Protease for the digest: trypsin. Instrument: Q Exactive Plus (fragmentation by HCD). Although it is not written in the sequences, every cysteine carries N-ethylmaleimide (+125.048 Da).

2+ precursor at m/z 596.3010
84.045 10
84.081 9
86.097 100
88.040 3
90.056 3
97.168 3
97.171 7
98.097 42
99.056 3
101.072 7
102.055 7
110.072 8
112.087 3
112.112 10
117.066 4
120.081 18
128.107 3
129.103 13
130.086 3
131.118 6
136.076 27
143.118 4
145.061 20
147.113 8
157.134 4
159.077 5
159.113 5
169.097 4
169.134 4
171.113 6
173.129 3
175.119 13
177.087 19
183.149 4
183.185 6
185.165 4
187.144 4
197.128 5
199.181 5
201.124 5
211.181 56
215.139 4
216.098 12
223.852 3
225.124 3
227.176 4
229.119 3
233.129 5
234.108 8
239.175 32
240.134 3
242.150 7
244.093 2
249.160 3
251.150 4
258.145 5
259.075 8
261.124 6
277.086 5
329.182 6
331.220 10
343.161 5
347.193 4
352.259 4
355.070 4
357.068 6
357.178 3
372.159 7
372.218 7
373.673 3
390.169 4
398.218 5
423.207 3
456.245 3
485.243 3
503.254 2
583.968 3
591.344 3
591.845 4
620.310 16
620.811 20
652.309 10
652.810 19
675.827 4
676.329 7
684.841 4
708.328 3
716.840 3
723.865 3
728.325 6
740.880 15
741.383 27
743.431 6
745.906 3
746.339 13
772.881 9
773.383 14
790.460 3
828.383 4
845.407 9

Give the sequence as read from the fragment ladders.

Charge 2+ and m/z 596.3010 put the neutral mass of the precursor at 1190.587 Da.

y series (read from the C-terminus; start 19.018, water plus a proton):
y1 90.056: +71.038 = A
y2 177.087: +87.031 = S
y3 234.108: +57.021 = G
y4 347.193: +113.085 = L/I
Intact peptide (MH+) less the final y ion: 844.40 = an unresolved gap

b series, N-terminal end first, starting from the mass of a proton (1.007):
b2 277.086: +276.079 = a mass that would fit E + M(+15.99)
b3 390.169: +113.083 = L/I
b4 503.254: +113.085 = L/I
b6 746.339: +243.085 = a mass that would fit D + Q, or E + N, or G + W
b7 845.407: +99.068 = V

Together the steps give <gap 276.079>LL<gap 243.085>VLGSA, with each open stretch written as its mass. I and L are not distinguished.

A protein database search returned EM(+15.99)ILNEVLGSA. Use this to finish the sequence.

276.079 = EM(+15.99) (calculated 276.078)
243.085 = NE (calculated 243.086)
The whole peptide comes to 1190.585 Da, against 1190.587 measured.

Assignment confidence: 99%
Ion assignments:
| m/z | ion |
|---|---|
| 90.06 | y1 |
| 177.09 | y2 |
| 234.11 | y3 |
| 347.19 | y4 |
| 277.09 | b2 |
| 390.17 | b3 |
| 503.25 | b4 |
| 746.34 | b6 |
| 845.41 | b7 |
| 159.08 | y2-H2O |
| 216.10 | y3-H2O |
| 329.18 | y4-H2O |
| 259.08 | b2-H2O |
| 372.16 | b3-H2O |
| 485.24 | b4-H2O |
| 728.33 | b6-H2O |
| 828.38 | b7-NH3 |
| 102.06 | a1 |
| 240.13 | int(LGS-H2O) |
| 258.15 | int(LGS) |
| 343.16 | int(NEV) |
| 357.18 | int(LNE) |
| 456.25 | int(LNEV) |
| 84.05 | imm E-H2O |
| 86.10 | imm L/I |